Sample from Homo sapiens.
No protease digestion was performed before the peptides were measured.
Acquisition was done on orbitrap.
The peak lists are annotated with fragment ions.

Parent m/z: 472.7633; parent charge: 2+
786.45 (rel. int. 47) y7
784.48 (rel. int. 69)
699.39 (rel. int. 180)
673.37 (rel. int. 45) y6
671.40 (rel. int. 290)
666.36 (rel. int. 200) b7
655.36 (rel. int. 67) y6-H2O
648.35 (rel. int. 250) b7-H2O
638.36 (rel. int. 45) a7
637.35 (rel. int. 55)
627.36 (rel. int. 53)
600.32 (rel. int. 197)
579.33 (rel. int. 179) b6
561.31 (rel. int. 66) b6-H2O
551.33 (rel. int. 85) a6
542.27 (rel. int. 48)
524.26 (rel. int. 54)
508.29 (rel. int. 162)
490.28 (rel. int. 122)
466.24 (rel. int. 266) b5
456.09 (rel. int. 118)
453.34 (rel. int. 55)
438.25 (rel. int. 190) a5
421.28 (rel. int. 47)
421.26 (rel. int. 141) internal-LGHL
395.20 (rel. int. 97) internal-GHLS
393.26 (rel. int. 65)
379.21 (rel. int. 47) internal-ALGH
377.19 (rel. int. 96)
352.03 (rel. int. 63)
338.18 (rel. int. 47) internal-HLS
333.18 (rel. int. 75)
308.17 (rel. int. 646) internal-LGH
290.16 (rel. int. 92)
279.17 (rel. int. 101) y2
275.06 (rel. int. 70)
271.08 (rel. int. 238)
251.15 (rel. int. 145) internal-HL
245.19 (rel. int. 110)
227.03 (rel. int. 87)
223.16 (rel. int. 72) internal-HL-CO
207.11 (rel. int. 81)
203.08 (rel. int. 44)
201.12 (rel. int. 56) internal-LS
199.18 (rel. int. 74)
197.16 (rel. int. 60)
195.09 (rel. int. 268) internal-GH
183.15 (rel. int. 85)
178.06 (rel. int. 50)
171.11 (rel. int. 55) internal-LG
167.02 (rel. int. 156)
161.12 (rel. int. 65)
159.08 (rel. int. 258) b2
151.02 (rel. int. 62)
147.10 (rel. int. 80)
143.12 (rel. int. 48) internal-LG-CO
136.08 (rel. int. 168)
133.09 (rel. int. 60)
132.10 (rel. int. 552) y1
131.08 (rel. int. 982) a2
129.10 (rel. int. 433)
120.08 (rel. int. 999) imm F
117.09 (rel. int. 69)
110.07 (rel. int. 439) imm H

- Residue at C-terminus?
  Leucine or isoleucine, L/I.

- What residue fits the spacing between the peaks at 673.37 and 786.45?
  Observed 113.08, residue mass 113.08, matched to leucine or isoleucine (L/I).

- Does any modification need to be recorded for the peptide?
  Negative.

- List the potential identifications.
  SALGHLSFL
P(correct): 99%

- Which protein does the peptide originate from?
  Rho GTPase-activating protein 45 (ARHGAP45, Q92619), residues 1047 to 1055.

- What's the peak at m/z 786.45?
  The identity of the m/z 786.45 peak is y7: the last 7 residues (LGHLSFL), charge 1+.